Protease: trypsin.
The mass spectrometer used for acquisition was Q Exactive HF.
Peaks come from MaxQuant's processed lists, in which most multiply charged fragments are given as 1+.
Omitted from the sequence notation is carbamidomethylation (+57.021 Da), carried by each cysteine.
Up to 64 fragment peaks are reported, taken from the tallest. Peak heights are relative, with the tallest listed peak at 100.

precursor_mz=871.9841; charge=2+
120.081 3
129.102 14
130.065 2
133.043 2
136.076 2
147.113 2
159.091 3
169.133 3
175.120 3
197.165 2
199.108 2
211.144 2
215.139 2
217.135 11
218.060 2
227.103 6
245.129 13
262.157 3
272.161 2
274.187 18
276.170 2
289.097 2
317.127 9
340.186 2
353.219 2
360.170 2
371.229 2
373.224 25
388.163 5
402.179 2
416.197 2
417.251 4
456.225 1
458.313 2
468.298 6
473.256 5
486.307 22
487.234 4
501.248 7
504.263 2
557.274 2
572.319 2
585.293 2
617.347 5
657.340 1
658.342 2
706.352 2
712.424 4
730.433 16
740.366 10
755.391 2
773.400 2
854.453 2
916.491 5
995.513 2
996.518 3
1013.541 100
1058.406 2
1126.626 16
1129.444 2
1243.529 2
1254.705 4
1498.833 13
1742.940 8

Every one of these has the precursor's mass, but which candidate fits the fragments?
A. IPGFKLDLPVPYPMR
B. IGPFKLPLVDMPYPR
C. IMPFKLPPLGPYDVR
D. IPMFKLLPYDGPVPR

Option C.

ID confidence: 99%
Labelled peaks: 1013.541 y9, 373.224 int(PFK), 486.307 int(PFKL), 274.187 y2, 730.433 b6, 1126.626 y10, 245.129 b2, 1498.833 y13, 217.135 a2, 617.347 b5, 916.491 y8, 712.424 b6-18, 175.120 y1, 996.518 y9-17, 120.081 imm(F), 504.263 int(MPFK), 276.170 int(FK), 136.076 imm(Y), 211.144 int(LP), 706.352 y6